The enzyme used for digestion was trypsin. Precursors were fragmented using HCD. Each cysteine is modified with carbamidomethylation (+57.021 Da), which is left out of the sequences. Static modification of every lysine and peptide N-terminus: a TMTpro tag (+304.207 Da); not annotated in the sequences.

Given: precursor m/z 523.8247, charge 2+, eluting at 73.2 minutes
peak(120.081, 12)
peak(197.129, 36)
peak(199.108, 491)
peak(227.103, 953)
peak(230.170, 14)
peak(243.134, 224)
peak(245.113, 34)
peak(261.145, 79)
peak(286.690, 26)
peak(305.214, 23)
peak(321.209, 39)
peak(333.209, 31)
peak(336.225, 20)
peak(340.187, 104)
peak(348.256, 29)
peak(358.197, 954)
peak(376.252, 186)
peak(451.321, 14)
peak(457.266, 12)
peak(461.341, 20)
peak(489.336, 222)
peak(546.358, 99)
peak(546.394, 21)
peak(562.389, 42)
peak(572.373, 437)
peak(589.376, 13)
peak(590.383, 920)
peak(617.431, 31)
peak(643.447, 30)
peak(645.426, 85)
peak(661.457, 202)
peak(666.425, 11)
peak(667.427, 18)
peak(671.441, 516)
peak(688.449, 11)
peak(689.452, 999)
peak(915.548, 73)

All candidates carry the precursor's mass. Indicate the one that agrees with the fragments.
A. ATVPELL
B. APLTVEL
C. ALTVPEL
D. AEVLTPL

The answer is ALTVPEL, option C.

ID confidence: 99%
Fragment assignments:
197.129: VP internal
199.108: PE-28 internal
227.103: PE internal
243.134: y2-18
261.145: y2
305.214: tag ion
340.187: y3-18
348.256: a1
358.197: y3
376.252: b1
457.266: y4
461.341: a2
489.336: b2
562.389: a3
572.373: b3-18
590.383: b3
661.457: a4
671.441: b4-18
689.452: b4
915.548: b6